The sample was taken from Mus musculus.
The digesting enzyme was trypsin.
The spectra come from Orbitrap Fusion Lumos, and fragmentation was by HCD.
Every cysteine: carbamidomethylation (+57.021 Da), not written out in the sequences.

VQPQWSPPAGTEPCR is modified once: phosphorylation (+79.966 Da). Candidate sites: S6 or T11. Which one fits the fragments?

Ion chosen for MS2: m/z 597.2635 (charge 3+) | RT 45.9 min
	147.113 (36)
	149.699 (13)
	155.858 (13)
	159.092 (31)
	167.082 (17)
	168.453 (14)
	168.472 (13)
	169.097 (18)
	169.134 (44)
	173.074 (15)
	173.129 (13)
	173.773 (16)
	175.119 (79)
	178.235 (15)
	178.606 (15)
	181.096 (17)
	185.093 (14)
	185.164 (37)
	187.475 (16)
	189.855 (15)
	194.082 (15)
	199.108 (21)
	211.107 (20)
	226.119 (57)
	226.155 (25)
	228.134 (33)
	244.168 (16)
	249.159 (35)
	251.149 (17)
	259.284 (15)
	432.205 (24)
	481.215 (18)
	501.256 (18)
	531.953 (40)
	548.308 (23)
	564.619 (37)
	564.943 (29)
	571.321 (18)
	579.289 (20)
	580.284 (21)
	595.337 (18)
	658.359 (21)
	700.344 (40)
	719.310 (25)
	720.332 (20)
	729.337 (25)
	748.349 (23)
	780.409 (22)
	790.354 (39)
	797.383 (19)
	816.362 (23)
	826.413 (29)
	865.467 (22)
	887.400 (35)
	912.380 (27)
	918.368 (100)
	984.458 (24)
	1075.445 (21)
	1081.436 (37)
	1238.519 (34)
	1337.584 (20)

S6 fits y6 at 719.310, y7 at 790.354 and y8 at 887.400; the alternative, T11, fails to. VQPQWS(+79.97)PPAGTEPCR, modified at S6.

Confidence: 99%
What each peak is: imm(W) = 159.092 | y1 = 175.119 | b2-NH3 = 211.107 | b2 = 228.134 | y3 = 432.205 | y6 = 719.310 | y7 = 790.354 | y8 = 887.400 | y9 = 984.458